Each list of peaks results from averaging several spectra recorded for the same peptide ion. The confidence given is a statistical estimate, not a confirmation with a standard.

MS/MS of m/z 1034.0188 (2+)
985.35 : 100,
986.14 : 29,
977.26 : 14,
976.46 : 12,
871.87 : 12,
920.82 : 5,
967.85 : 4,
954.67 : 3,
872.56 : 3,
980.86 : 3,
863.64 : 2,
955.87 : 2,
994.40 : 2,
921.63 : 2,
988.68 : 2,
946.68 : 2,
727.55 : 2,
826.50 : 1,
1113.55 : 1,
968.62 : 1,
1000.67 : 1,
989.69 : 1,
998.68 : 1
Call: NIPLKEMKS(+79.97)NENTIISR [toss-up] or NIPLKEMKSNENTIIS(+79.97)R [long shot] or NIPLKEMKSNENT(+79.97)IISR [long shot]
Localization is not certain.
Peak labels for the leading candidate:
871.87  y14²⁺ or y15-H3PO4²⁺
920.82  y15²⁺
954.67  b8
955.87  b8 isotope
977.26  y16²⁺
985.35  p-H3PO4²⁺

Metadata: Sample from Plasmodium falciparum. Method used for fragmentation: CID. Fragments were measured at unit resolution, so match them within 0.5 m/z.